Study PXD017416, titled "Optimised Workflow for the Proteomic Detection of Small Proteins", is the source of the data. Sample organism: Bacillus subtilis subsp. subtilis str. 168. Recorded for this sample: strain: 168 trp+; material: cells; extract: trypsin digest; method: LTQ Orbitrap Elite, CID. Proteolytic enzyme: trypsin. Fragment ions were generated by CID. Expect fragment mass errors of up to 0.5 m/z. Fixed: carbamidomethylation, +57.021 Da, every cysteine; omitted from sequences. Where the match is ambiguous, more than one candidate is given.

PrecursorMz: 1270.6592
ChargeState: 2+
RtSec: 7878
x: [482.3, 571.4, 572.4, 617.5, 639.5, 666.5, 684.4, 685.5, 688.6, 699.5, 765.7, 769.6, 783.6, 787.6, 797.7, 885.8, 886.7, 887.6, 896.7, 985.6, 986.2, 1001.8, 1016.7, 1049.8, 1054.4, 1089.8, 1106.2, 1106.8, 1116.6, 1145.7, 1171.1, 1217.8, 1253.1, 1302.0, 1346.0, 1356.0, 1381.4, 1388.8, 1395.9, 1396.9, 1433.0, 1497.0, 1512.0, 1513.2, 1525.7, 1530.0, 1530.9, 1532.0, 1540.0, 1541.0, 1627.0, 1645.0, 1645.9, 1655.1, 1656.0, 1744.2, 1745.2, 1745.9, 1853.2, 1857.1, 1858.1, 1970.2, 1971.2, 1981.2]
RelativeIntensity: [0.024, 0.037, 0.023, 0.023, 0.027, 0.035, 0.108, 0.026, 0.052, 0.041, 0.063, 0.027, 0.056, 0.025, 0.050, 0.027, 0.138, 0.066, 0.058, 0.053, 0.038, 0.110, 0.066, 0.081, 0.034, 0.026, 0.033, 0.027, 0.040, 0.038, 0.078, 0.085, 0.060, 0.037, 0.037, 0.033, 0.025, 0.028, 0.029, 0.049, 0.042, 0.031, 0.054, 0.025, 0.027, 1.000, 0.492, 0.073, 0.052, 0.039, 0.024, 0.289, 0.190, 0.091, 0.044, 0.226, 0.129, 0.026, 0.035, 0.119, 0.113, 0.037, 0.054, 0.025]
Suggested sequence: AEELGAIIVDPSKTDDVVAEIAER (high)
Chemical formula: C109H182N28O41
Calculated monoisotopic mass: 2539.3017 Da
Mass error: +0.8 ppm
Share of listed intensity explained: 79%
Precursor neutral mass: 2539.304 Da
Ion assignments: {"482.3": "b5-H2O", "571.4": "b6", "617.5": "y5", "666.5": "b7-H2O", "684.4": "b7", "685.5": "b7 iso1", "688.6": "y6", "765.7": "y14++", "787.6": "y7", "797.7": "b8", "886.7": "y8", "887.6": "y8 iso1", "896.7": "b9", "1001.8": "y9", "1049.8": "y20++", "1116.6": "y10", "1217.8": "y11", "1346.0": "y12", "1396.9": "a14", "1433.0": "y13", "1530.0": "y14", "1530.9": "y14 iso1", "1540.0": "b15", "1541.0": "b15 iso1", "1645.0": "y15", "1645.9": "y15 iso1", "1655.1": "b16", "1656.0": "b16 iso1", "1744.2": "y16", "1745.2": "y16 iso1", "1853.2": "b18", "1857.1": "y17", "1858.1": "y17 iso1", "1970.2": "y18", "1971.2": "y18 iso1"}